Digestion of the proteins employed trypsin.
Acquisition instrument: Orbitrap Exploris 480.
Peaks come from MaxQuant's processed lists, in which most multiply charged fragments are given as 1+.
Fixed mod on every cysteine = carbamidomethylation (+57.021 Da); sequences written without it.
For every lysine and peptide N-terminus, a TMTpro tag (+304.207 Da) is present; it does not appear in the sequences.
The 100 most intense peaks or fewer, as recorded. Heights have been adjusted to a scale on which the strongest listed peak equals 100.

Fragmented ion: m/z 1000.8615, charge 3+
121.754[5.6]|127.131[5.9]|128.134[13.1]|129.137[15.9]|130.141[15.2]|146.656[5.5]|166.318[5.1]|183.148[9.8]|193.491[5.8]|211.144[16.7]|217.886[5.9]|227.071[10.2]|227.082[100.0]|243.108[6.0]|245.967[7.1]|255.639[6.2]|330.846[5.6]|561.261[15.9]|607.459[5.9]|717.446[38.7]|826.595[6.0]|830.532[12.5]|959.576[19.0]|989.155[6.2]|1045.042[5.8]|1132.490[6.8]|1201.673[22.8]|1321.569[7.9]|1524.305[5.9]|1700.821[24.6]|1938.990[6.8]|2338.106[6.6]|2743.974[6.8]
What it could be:
* LALDLEANGVPIIGTSPDMIDAAEDR (confidence 0.90)
Mods: only the fixed ones
Calculated monoisotopic mass: 2999.5446 Da
Intensity explained: 45%
Bond coverage: 7 of 25
Measured neutral mass: 2999.563 Da
Peak identities: 127.131: tag reporter, 128.134: tag reporter, 129.137: tag reporter, 130.141: tag reporter, 243.108: ANG internal, 561.261: y5+, 717.446: b4+, 830.532: b5+, 959.576: b6+, 1132.490: y10+, 1201.673: b9+, 1700.821: y16+